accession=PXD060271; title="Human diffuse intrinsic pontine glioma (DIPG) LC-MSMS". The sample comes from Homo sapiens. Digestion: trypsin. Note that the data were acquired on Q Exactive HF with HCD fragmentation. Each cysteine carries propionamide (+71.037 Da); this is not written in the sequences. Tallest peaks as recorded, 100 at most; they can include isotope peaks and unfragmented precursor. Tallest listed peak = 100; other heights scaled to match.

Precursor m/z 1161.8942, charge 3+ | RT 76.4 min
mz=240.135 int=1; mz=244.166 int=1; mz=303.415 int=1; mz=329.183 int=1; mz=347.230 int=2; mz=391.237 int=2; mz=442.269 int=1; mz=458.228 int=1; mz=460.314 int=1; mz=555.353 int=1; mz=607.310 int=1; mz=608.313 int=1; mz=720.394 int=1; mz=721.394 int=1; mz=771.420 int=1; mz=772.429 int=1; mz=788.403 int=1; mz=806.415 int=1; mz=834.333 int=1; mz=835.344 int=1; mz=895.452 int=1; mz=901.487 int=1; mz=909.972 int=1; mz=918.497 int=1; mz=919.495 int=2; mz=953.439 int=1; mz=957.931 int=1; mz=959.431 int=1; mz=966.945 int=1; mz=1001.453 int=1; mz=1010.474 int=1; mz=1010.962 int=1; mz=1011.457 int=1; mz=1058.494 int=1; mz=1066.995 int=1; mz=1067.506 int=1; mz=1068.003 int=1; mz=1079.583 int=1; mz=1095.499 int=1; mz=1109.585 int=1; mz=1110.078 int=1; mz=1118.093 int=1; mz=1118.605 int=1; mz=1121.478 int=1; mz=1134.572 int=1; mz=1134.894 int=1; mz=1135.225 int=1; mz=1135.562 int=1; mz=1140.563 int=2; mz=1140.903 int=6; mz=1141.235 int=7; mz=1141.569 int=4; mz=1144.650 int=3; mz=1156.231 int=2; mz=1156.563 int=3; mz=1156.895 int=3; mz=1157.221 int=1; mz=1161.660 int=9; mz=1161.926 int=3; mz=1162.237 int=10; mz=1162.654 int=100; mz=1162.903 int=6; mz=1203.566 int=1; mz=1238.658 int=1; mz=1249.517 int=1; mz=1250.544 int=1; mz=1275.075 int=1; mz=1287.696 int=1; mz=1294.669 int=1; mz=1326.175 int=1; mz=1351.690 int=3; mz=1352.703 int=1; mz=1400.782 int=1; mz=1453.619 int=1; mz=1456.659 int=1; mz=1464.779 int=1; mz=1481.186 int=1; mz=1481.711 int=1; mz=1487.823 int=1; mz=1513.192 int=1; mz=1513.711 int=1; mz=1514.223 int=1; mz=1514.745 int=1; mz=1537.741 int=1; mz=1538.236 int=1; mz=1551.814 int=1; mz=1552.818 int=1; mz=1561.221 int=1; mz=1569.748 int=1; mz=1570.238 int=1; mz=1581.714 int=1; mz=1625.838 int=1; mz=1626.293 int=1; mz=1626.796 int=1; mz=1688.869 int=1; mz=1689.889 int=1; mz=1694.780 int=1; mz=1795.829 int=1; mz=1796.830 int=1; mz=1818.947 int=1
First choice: KEAESCDCLQGFQLTHSLGGGTGSGM(ox)GTLLISK - low; else KEAESCDCLQGFQLTHSLGGGTGSGM(ox)GTLLLSK - low
Leucine and isoleucine cannot be told apart here.
Observed mass: 3482.661 Da
Labelled peaks, taking the likeliest candidate: 240.135: b2-H2O, 329.183: b3, 347.230: y3, 458.228: b4, 460.314: y4, 834.333: b7, 835.344: b7 M+1, 895.452: y19^2+, 918.497: y9-NH3, 957.931: b16-H2O^2+, 966.945: b16^2+, 1001.453: b17-H2O^2+, 1058.494: b18-NH3^2+, 1066.995: b18^2+, 1067.506: b18^2+ M+1, 1068.003: b18^2+ M+2, 1079.583: y11, 1095.499: b19^2+, 1109.585: y23-NH3^2+, 1110.078: y23-NH3^2+ M+1, 1118.093: y23^2+, 1121.478: b9, 1140.563: prec-CH4SO^3+, 1140.903: prec-CH4SO^3+ M+1, 1141.235: prec-CH4SO^3+ M+2, 1141.569: prec-CH4SO^3+ M+3, 1156.231: prec-NH3^3+, 1156.563: prec-NH3^3+ M+1, 1156.895: prec-NH3^3+ M+2, 1157.221: prec-NH3^3+ M+3, 1238.658: y25^2+, 1249.517: b10, 1275.075: b24^2+, 1287.696: y15-CH4SO, 1294.669: y14, 1351.690: y15, 1352.703: y15 M+1, 1400.782: y16-CH4SO, 1453.619: b12, 1464.779: y16, 1551.814: y17, 1552.818: y17 M+1, 1569.748: y30-NH3^2+, 1570.238: y30-NH3^2+ M+1, 1688.869: y18, 1694.780: b14, 1795.829: b15, 1796.830: b15 M+1